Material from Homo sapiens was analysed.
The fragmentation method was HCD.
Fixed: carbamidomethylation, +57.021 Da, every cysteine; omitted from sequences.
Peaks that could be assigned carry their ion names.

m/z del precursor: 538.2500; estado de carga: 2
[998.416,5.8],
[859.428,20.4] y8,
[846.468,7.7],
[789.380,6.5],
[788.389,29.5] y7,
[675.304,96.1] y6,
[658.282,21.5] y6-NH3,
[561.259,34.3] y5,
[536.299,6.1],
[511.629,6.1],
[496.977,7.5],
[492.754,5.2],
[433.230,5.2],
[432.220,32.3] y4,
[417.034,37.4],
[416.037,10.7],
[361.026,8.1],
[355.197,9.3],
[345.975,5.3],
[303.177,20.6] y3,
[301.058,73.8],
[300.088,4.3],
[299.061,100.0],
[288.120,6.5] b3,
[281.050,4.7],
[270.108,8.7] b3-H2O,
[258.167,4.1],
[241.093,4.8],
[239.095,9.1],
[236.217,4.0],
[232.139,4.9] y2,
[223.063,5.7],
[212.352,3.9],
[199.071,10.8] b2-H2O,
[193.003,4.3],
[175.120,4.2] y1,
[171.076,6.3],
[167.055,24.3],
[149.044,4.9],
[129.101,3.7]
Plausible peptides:
#1 ESALNEEAGR (99%)
Theoretical neutral mass: 1074.4942 Da
Explained intensity: 43%
Protein's organism: Homo sapiens
Neutral mass: 1074.485 Da